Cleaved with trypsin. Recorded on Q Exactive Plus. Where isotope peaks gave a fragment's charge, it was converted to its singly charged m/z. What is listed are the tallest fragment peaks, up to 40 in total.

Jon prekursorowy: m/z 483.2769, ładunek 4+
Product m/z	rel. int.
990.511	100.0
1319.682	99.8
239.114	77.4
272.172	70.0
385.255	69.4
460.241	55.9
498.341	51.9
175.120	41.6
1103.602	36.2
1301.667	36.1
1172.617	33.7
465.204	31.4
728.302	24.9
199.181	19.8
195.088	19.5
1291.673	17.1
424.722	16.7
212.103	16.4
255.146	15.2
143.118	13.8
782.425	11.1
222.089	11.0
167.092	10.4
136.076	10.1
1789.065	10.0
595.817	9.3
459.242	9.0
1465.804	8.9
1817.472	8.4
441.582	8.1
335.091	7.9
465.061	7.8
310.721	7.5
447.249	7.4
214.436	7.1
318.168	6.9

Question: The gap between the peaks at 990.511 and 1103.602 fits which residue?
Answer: The gap is 113.091, which matches leucine or isoleucine (L/I), residue mass 113.084.

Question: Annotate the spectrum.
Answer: y1 (175.120); y2-NH3 (255.146); y2 (272.172); y3 (385.255); b8++ (460.241); y4 (498.341); b11++ (595.817); b7 (782.425); b9 (990.511); b10 (1103.602); b11-H2O (1172.617); a12 (1291.673); b12-H2O (1301.667); b12 (1319.682)

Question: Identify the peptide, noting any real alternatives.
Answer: DRPTVVNHALSELIIPR, 99%

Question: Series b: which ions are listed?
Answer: b7, b8, b9, b10, b11 and b12.

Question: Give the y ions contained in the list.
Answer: y1, y2, y3 and y4.